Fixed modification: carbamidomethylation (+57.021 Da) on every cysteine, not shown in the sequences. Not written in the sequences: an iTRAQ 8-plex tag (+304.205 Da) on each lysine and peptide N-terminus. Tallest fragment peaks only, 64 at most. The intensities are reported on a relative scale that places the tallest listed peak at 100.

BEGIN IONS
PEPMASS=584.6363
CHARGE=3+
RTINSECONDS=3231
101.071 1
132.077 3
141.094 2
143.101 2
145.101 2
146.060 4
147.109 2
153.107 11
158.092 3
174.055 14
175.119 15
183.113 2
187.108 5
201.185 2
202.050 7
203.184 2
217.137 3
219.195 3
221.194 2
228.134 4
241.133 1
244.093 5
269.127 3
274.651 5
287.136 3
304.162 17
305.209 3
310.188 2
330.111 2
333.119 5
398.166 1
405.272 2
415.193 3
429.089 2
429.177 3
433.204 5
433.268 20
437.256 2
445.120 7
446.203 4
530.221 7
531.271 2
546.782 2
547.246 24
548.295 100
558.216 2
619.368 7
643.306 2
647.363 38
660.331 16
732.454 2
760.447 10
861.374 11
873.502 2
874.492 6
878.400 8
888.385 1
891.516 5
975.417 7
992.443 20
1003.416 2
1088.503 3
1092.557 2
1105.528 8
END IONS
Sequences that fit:
* QDVLNW[Dioxidation]LNEER, probability 0.90
Elemental formula: C68[13C]7H118N21[15N]O26
Precursor mass error: +4.4 ppm
Source protein: Protein phosphatase 6, regulatory subunit 3 (Ppp6r3, A0ABK0LZ23)
Residues: 180-190
Precursor neutral mass: 1750.887 Da
Stretches of unproven order: none
Identified fragments:
175.119,y1
304.162,y2
433.204,y3
547.246,y4
660.331,y5
878.400,y6
992.443,y7
1105.528,y8
433.268,b1
548.295,b2
647.363,b3
760.447,b4
874.492,b5
1092.557,b6
158.092,y1-NH3
287.136,y2-NH3
415.193,y3-H2O
530.221,y4-NH3
643.306,y5-NH3
861.374,y6-NH3
975.417,y7-NH3
1088.503,y8-NH3
531.271,b2-NH3
405.272,a1
619.368,a3
732.454,a4
228.134,int(LN)
244.093,int(NE)
333.119,int(NW[Dioxidation])
446.203,int(LNW[Dioxidation])
101.071,Imm-Q
305.209,cleaved tag

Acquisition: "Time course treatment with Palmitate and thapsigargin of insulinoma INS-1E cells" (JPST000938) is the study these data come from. Sample origin: Rattus rattus. Proteolysis: trypsin. Spectra were recorded on LTQ Orbitrap Velos using HCD fragmentation.